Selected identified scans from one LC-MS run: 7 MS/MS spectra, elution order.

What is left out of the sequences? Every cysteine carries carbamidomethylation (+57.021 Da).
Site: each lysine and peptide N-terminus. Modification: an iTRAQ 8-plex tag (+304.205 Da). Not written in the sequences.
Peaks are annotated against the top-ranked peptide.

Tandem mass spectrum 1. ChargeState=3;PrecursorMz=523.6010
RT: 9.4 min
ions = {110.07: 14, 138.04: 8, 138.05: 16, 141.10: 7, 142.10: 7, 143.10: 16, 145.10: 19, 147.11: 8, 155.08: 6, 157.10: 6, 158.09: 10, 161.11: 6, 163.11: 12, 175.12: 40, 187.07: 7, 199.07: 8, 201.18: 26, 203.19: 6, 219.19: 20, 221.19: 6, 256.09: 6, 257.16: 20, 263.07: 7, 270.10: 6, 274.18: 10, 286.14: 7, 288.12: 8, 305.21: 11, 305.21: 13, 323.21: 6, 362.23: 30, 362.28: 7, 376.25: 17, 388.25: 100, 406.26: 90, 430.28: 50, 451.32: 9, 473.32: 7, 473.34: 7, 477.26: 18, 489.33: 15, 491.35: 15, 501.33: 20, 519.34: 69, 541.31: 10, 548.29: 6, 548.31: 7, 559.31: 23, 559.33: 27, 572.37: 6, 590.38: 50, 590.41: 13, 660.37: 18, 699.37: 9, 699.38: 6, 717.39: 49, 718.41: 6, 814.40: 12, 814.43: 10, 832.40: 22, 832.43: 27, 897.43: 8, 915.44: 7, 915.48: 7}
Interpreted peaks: 158.09 is y(1)-NH3, 175.12 is y(1), 187.07 is internal-EG, 257.16 is y(2)-NH3, 263.07 is internal-M[+15.9949]D, 274.18 is y(2), 286.14 is internal-EGV, 288.12 is internal-GTE, 305.21 is tag ion, 406.26 is b(1), 430.28 is y(4), 491.35 is a(2), 501.33 is b(2)-H2O, 519.34 is b(2), 541.31 is y(5)-H2O, 559.31 is y(5), 572.37 is b(3)-H2O, 590.38 is b(3), 660.37 is y(6), 699.38 is y(7)-H2O, 717.39 is y(7), 814.40 is y(8)-H2O, 832.43 is y(8)
Sequence: TIAM[+15.9949]DGTEGVVR
Confidence: 99%
Mass error: -23.6 ppm

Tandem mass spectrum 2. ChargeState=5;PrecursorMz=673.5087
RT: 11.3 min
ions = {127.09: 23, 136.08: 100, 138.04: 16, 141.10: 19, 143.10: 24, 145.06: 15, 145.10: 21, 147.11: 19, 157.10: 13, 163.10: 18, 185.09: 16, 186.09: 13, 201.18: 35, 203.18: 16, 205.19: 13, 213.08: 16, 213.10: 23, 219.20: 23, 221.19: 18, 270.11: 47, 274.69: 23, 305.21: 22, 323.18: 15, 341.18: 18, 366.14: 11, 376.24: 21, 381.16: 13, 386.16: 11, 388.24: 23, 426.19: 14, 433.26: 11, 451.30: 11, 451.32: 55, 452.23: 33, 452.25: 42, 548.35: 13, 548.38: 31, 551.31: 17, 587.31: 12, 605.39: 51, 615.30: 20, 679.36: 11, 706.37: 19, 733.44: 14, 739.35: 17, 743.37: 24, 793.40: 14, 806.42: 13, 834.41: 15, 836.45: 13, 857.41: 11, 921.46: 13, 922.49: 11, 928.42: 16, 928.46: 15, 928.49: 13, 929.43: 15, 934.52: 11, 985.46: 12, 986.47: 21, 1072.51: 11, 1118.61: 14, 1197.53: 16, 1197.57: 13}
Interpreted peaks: 136.08 is imm(Y), 186.09 is internal-GGA, 270.11 is internal-GPD, 274.69 is y(2)++, 305.21 is tag ion, 451.32 is y(1), 452.25 is b(1), 548.38 is y(2), 551.31 is b(2)-CH4SO, 587.31 is a(2), 605.39 is y(3), 615.30 is b(2), 733.44 is y(5), 743.37 is b(3), 857.41 is b(5), 928.46 is b(6), 934.52 is y(8), 985.46 is b(7), 1118.61 is y(10), 1197.57 is b(9)
Sequence: M[+15.9949]YQGGAGPDVGGAGAGDDDYAPSGGSGAGPK
Confidence: 90%
Mass error: -14.8 ppm
Protein's organism: Arachis hypogaea

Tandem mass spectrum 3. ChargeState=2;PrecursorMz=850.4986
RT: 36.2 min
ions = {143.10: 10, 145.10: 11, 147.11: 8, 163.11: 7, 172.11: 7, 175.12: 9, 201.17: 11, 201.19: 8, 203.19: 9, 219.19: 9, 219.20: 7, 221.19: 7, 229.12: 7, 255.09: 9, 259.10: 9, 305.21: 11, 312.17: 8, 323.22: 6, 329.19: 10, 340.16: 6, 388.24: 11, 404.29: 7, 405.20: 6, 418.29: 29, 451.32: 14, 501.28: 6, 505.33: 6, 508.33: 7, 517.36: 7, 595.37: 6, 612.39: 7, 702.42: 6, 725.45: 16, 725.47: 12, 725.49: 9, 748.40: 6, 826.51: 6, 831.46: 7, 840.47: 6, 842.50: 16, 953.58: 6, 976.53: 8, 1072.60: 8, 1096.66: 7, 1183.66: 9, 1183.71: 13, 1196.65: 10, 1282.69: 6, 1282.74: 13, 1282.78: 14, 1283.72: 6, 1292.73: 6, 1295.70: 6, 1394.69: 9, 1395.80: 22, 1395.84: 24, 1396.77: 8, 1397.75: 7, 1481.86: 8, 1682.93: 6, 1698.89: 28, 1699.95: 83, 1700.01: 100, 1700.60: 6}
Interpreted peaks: 175.12 is y(1), 305.21 is tag ion, 312.17 is y(3)-NH3, 329.19 is y(3), 418.29 is b(1), 501.28 is y(5), 517.36 is b(2), 826.51 is y(8), 1096.66 is y(11), 1183.66 is y(12), 1282.74 is y(13)
Sequence: IVSGVNLLVATPGR
Confidence: 90%
Mass error: -27.8 ppm
Protein's organism: Arachis hypogaea

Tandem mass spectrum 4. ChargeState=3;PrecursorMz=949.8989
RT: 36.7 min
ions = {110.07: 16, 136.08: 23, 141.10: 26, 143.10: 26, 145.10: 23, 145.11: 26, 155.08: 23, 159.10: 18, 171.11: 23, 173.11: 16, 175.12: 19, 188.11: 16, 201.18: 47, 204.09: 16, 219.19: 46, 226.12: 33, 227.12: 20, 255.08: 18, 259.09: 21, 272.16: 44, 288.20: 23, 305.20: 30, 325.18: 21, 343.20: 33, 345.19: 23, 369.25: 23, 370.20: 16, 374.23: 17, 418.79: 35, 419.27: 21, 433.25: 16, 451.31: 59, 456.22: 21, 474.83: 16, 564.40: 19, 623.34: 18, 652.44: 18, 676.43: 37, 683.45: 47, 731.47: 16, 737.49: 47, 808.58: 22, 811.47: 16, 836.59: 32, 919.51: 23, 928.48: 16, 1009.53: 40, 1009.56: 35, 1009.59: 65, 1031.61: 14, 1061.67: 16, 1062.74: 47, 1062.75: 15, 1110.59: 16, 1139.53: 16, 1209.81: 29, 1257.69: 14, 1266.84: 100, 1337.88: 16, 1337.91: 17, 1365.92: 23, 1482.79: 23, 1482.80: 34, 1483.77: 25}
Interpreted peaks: 226.12 is internal-PGA, 325.18 is internal-VPGA, 369.25 is b(1)++, 418.79 is b(2)++, 451.31 is y(1), 564.40 is y(2), 683.45 is b(7)++, 808.58 is a(2), 811.47 is y(4), 836.59 is b(2), 1009.56 is y(6), 1062.75 is b(4), 1110.59 is y(7), 1209.81 is b(5), 1257.69 is y(8), 1266.84 is b(6), 1337.91 is a(7), 1365.92 is b(7), 1482.79 is y(11)
Sequence: KVIIFGVPGAFTPTCSLK
Confidence: 99%
Mass error: -3.9 ppm

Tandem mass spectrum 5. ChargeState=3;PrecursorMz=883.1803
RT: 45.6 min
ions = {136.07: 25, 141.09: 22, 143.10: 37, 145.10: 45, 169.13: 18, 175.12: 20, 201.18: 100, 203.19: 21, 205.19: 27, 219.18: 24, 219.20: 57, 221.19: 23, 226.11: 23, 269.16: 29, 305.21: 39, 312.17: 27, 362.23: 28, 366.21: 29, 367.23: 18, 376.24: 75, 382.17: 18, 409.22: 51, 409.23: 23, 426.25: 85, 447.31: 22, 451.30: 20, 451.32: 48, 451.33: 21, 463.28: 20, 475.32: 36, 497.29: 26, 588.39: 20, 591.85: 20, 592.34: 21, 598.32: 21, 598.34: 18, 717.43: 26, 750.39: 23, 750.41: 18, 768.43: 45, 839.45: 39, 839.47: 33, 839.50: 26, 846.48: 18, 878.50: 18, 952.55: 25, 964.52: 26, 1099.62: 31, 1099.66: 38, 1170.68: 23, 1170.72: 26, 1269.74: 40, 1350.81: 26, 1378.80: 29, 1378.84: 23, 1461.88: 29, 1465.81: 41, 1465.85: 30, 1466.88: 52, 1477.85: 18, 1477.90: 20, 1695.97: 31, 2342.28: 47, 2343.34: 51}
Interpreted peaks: 175.12 is y(1), 312.17 is y(3)-NH3, 367.23 is internal-PVVA, 376.24 is b(1), 409.22 is y(4)-NH3, 426.25 is y(4), 463.28 is b(2), 497.29 is y(5), 591.85 is b(6)++, 598.32 is y(6), 750.39 is b(5), 750.41 is y(8)-H2O, 768.43 is y(8), 839.47 is y(9), 839.50 is b(11)-H2O++, 952.55 is y(10), 1099.62 is y(11), 1170.68 is y(12), 1269.74 is y(13), 1350.81 is y(14)-H2O, 1378.80 is b(8), 1465.85 is y(15), 1477.90 is b(9), 1695.97 is b(11)
Sequence: ASGTEKPVVAFIAGLTAPPGR
Confidence: 99%
Mass error: -4.8 ppm

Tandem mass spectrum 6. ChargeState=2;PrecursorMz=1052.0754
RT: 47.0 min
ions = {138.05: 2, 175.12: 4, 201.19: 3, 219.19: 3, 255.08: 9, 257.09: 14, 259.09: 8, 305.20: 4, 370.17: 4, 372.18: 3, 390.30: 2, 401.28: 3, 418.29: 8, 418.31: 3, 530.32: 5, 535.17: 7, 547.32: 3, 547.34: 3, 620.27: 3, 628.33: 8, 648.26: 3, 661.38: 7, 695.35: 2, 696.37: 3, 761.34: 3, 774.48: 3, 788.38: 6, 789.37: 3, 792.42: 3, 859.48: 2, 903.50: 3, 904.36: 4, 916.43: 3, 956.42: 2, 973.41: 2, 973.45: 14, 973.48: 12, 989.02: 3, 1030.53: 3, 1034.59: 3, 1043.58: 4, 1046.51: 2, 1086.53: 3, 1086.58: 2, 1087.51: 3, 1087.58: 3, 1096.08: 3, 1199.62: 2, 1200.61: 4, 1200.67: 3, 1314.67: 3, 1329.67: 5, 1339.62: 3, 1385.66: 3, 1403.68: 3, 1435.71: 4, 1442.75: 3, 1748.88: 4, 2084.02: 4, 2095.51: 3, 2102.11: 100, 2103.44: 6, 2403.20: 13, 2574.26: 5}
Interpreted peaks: 175.12 is y(1), 390.30 is a(1), 401.28 is y(3), 547.34 is b(2), 628.33 is y(5)-NH3, 661.38 is b(3), 774.48 is b(4), 792.42 is y(6), 903.50 is b(5), 1030.53 is y(8), 1043.58 is parent-NH3++, 1329.67 is y(11), 1442.75 is y(12)
Sequence: IENIEGLTHFDEILR
Confidence: 90%
Mass error: +2.3 ppm

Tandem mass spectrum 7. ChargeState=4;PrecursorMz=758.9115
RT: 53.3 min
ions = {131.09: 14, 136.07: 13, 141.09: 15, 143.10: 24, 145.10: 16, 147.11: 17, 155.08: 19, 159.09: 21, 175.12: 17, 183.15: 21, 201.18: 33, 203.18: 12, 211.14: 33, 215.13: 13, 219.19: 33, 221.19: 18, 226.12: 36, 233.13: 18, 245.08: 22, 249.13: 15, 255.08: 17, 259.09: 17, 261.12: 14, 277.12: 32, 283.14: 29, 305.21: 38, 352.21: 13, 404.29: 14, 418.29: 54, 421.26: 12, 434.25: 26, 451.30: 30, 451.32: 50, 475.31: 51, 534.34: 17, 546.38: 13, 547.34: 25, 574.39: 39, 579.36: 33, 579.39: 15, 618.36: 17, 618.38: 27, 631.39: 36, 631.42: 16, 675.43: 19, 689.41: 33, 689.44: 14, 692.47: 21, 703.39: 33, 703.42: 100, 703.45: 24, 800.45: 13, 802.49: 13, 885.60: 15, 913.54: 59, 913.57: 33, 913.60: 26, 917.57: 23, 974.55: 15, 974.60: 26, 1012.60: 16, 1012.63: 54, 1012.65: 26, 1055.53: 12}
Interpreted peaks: 418.29 is b(1), 451.32 is y(1), 475.31 is b(2), 574.39 is b(3), 675.43 is y(3)-NH3, 692.47 is y(3), 703.42 is b(4), 913.57 is b(6), 917.57 is y(5), 974.60 is y(6), 1012.63 is b(7)
Sequence: LGVEPLVFELDEMGPQGPQLQK
Confidence: 90%
Mass error: -11.4 ppm

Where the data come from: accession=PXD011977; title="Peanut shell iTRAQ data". The sample under study is from Arachis hypogaea. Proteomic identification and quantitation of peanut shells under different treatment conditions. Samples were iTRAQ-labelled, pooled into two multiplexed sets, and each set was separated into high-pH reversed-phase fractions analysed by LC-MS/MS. Conditions of this sample: run type: fraction series; material: shell; extract: high-pH reversed-phase peptide fraction; itraq channels: mixed treatment conditions. The sample was digested using trypsin. Which instrument? TripleTOF 5600.